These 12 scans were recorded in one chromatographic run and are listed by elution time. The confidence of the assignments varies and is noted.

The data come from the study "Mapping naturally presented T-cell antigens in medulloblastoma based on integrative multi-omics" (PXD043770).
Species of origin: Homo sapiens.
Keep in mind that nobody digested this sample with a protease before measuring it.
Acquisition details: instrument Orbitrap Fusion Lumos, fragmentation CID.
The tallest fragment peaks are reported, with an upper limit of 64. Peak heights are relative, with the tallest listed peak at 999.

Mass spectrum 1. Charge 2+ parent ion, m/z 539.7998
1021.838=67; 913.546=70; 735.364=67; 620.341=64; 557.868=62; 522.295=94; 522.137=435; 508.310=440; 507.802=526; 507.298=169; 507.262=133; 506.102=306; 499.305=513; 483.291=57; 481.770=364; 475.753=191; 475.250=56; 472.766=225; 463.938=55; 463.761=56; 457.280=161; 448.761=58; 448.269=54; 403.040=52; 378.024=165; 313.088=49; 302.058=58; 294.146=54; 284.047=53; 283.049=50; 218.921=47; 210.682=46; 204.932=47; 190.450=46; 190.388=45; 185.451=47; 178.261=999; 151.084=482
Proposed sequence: KSKDIVNKM(+15.99)
Posterior probability: 90%
Fragment matches: 294.146 is y2, 448.269 is b8-H2O^2, 448.761 is b8-NH3^2, 457.280 is b8^2, 475.753 is y8^2, 507.262 is y4, 507.802 is parent-CH4SO^2, 620.341 is y5, 735.364 is y6, 913.546 is b8

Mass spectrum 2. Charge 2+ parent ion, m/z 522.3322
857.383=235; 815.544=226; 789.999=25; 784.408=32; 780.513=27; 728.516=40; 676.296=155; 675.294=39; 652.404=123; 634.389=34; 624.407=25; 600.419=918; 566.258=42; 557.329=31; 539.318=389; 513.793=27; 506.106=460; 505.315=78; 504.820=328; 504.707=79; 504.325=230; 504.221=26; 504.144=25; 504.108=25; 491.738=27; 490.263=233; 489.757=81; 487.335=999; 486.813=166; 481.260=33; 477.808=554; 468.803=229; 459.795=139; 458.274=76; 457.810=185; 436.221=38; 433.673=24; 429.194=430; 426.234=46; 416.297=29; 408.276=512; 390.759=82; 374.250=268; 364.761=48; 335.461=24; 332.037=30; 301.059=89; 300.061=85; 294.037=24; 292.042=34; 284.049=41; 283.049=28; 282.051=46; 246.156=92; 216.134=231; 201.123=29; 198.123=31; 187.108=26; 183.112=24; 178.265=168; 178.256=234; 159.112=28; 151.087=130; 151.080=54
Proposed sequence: EVSKIIKRA
Posterior probability: 99%
Fragment matches: 159.112 is internal VS-CO, 187.108 is internal VS, 198.123 is internal SK-H2O, 201.123 is a2, 216.134 is internal SK, 246.156 is y2, 364.761 is y6^2, 374.250 is y3, 408.276 is y7^2, 426.234 is b4-H2O, 457.810 is y8^2, 468.803 is b8-H2O^2, 477.808 is b8^2, 487.335 is y4, 539.318 is b5-H2O, 557.329 is b5, 600.419 is y5, 652.404 is b6-H2O, 728.516 is y6, 815.544 is y7

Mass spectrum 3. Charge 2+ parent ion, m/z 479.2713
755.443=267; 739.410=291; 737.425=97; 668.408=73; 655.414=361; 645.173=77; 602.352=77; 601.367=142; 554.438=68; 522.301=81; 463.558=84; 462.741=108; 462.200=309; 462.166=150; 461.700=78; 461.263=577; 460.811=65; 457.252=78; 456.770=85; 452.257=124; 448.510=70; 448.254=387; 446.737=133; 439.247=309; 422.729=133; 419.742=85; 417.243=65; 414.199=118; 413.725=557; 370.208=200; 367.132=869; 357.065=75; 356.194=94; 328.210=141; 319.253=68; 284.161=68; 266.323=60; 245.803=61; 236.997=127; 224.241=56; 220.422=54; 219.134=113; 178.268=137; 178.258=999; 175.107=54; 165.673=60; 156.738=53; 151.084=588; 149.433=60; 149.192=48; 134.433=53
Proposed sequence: TTSKAIHSI
Posterior probability: 99%
Fragment matches: 175.107 is a2, 219.134 is y2, 356.194 is y3, 370.208 is b7^2, 413.725 is b8^2, 419.742 is y8-H2O^2, 522.301 is y5-H2O, 602.352 is b6, 668.408 is y6, 737.425 is y7-H2O, 739.410 is b7, 755.443 is y7

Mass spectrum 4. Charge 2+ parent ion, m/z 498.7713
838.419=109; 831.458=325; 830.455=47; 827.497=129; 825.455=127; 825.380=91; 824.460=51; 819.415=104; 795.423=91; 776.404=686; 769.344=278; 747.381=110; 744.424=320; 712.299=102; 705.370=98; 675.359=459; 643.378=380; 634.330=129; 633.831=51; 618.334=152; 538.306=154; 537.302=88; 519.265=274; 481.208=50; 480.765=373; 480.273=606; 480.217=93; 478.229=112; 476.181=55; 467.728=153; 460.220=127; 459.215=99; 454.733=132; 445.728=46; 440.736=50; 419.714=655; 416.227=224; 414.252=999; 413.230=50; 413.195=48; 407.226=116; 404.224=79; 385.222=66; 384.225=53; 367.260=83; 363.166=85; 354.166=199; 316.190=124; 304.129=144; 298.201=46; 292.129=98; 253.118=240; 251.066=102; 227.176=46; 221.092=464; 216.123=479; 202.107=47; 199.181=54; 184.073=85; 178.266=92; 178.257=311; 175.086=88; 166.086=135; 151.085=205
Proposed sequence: KSVNTITSF
Posterior probability: 85%
Other possibilities: something else (confidence 15%)
Fragment matches: 166.086 is y1, 253.118 is y2, 354.166 is y3, 407.226 is b8-H2O^2, 416.227 is b8^2, 643.378 is b6, 744.424 is b7, 831.458 is b8

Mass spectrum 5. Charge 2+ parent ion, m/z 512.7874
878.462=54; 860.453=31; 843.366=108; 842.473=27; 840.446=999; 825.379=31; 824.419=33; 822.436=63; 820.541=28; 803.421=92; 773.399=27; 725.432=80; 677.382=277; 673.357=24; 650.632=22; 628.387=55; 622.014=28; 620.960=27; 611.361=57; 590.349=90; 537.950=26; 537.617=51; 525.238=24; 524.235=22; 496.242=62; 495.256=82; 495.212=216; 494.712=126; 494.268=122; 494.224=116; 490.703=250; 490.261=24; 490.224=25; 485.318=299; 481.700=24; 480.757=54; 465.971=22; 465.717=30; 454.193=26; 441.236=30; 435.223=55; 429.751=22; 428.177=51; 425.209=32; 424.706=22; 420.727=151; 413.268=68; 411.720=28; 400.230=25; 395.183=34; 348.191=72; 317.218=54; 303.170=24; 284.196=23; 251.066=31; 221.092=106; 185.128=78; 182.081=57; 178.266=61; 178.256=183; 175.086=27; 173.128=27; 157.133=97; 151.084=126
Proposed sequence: AIYSSVSGLK
Posterior probability: 99%
Fragment matches: 157.133 is a2, 185.128 is b2, 317.218 is y3, 348.191 is b3, 411.720 is y8-H2O^2, 420.727 is y8^2, 435.223 is b4, 590.349 is y6, 677.382 is y7, 822.436 is y8-H2O, 840.446 is y8, 860.453 is b9-H2O, 878.462 is b9

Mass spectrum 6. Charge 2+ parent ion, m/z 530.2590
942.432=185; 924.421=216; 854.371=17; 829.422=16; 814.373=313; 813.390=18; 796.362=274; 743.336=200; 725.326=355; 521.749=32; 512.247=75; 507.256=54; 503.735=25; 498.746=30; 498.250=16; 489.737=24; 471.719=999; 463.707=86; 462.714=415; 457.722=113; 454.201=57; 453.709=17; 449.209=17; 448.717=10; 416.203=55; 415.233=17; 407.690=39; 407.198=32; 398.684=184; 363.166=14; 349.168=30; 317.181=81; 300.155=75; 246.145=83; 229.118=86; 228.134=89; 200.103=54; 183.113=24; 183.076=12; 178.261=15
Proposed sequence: ETFHDIAQV
Posterior probability: 99%
Fragment matches: 200.103 is internal AQ, 228.134 is y2-H2O, 229.118 is y2-NH3, 246.145 is y2, 300.155 is y3-NH3, 317.181 is y3, 363.166 is b6-H2O^2, 398.684 is b7-H2O^2, 407.690 is b7^2, 462.714 is b8-H2O^2, 471.719 is b8^2, 521.749 is parent-NH3^2, 725.326 is b6-H2O, 743.336 is b6, 796.362 is b7-H2O, 814.373 is b7, 829.422 is y7, 924.421 is b8-H2O, 942.432 is b8

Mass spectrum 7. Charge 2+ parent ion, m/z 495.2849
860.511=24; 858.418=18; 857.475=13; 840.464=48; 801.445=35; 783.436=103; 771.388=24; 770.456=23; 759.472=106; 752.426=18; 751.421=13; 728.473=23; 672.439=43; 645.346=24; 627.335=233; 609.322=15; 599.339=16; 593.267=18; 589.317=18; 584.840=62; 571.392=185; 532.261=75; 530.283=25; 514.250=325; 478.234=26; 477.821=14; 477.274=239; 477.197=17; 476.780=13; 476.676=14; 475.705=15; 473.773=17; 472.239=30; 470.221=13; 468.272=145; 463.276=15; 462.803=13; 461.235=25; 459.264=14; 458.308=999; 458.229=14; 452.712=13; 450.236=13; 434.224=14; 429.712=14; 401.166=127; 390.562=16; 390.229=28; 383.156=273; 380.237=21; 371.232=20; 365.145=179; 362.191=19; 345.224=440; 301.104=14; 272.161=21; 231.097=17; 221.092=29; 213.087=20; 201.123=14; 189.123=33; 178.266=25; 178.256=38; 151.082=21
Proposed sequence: ETSTIIRGL
Posterior probability: 99%
Fragment matches: 189.123 is y2, 213.087 is b2-H2O, 231.097 is b2, 345.224 is y3, 371.232 is y7-H2O^2, 380.237 is y7^2, 401.166 is b4-H2O, 458.308 is y4, 514.250 is b5-H2O, 532.261 is b5, 571.392 is y5, 627.335 is b6-H2O, 645.346 is b6, 672.439 is y6, 759.472 is y7, 783.436 is b7-H2O, 801.445 is b7, 860.511 is y8
Likely co-fragmented peptide: TVAEVQETL (2+), giving 201.123 is b2, 272.161 is b3, 362.191 is y3, 589.317 is y5, 858.418 is b8

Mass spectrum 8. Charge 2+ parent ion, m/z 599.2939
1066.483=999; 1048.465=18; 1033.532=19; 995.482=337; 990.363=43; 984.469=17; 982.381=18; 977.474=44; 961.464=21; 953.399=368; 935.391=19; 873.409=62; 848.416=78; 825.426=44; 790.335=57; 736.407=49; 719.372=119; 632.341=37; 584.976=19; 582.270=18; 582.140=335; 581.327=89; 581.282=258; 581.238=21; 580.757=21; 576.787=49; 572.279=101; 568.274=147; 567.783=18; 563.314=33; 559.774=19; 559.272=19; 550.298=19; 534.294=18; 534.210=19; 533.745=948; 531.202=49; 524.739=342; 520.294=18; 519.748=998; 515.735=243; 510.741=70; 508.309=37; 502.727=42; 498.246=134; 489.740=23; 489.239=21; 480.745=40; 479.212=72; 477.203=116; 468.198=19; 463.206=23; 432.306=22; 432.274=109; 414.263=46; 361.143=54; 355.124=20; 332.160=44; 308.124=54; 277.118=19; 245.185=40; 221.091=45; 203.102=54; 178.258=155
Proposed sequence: TTFESSHYLL
Posterior probability: 99%
Fragment matches: 203.102 is b2, 245.185 is y2, 277.118 is internal FE, 332.160 is b3-H2O, 468.198 is b8-H2O^2, 477.203 is b8^2, 479.212 is b4, 489.239 is y8-H2O^2, 489.740 is y8-H2O^2 13C, 498.246 is y8^2, 524.739 is b9-H2O^2, 533.745 is b9^2, 632.341 is y5, 719.372 is y6, 790.335 is b7, 848.416 is y7, 935.391 is b8-H2O, 953.399 is b8, 977.474 is y8-H2O, 995.482 is y8, 1048.465 is b9-H2O, 1066.483 is b9

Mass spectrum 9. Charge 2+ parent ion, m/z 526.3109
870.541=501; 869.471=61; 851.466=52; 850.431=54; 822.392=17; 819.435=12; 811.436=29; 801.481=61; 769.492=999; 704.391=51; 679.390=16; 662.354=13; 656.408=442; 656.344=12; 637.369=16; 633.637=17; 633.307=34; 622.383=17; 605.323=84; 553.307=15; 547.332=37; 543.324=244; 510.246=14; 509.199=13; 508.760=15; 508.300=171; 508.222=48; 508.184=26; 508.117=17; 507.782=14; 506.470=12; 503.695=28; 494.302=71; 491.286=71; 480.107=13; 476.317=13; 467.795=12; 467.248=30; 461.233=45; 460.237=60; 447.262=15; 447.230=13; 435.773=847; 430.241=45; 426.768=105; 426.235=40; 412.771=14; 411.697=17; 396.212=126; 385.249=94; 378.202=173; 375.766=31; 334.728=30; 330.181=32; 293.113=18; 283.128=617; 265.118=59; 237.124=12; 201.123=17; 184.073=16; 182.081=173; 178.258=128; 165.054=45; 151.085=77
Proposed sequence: RSSVILLTY
Posterior probability: 99%
Fragment matches: 182.081 is y1, 265.118 is y2-H2O, 283.128 is y2, 378.202 is y3-H2O, 385.249 is b7^2, 396.212 is y3, 426.768 is b8-H2O^2, 430.241 is b4, 435.773 is b8^2, 491.286 is y4-H2O, 543.324 is b5, 622.383 is y5, 656.408 is b6, 769.492 is b7, 870.541 is b8
Likely co-fragmented peptide: LSFVDTRTL (2+), giving 201.123 is b2, 447.262 is b4, 605.323 is y5, 704.391 is y6, 819.435 is b7, 851.466 is y7

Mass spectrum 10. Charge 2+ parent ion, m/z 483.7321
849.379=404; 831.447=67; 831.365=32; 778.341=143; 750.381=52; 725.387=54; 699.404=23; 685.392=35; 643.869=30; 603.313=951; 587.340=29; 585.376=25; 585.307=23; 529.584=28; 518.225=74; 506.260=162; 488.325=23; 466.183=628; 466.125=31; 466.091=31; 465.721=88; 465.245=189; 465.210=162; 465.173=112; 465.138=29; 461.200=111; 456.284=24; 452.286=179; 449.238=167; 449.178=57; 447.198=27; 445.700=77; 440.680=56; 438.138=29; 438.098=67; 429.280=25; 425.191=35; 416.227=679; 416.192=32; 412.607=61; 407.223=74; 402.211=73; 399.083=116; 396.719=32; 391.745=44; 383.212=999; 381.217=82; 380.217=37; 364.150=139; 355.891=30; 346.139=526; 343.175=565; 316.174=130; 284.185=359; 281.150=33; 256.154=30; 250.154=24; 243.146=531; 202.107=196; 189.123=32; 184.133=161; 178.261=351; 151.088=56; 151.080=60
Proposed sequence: DTFPGPYAV
Posterior probability: 99%
Fragment matches: 189.123 is y2, 346.139 is b3-H2O, 364.150 is b3, 449.238 is y4, 461.200 is b4, 506.260 is y5, 518.225 is b5, 603.313 is y6, 750.381 is y7, 778.341 is b7, 831.365 is b8-H2O, 849.379 is b8

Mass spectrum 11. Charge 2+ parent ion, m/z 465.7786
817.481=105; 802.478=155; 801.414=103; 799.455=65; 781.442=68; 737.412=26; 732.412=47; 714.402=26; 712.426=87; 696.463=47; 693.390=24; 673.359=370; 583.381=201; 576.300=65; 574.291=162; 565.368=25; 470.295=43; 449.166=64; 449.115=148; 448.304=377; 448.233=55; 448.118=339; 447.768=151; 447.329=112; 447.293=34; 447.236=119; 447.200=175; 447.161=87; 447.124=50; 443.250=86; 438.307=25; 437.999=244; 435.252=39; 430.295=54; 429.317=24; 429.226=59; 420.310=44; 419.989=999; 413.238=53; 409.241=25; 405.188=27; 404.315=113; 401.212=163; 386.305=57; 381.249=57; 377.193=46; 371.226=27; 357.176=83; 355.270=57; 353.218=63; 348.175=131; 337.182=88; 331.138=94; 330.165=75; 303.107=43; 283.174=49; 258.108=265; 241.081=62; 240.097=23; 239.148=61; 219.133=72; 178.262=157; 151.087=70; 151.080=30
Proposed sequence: VITGVLESI
Posterior probability: 55%
Other possibilities: VVASIIESI (confidence 30%); something else (confidence 15%)
More than one peptide fits the precursor and some of the fragments.
Fragment matches (first sequence): 219.133 is y2, 330.165 is y3-H2O, 348.175 is y3, 353.218 is b4-H2O, 371.226 is b4, 443.250 is y4-H2O, 470.295 is b5, 565.368 is b6-H2O, 583.381 is b6, 712.426 is b7, 781.442 is b8-H2O, 799.455 is b8

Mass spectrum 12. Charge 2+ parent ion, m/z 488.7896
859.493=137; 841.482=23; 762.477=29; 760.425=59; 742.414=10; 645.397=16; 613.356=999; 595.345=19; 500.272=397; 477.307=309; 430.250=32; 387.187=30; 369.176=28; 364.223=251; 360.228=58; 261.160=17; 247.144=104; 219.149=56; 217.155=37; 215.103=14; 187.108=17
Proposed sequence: DVTAIIFVV
Posterior probability: 99%
Fragment matches: 187.108 is a2, 215.103 is b2, 217.155 is y2, 219.149 is internal FV-CO, 247.144 is internal FV, 261.160 is internal IF, 360.228 is internal IFV, 364.223 is y3, 369.176 is b4-H2O, 387.187 is b4, 477.307 is y4, 500.272 is b5, 595.345 is b6-H2O, 613.356 is b6, 742.414 is b7-H2O, 760.425 is b7, 762.477 is y7, 841.482 is b8-H2O, 859.493 is b8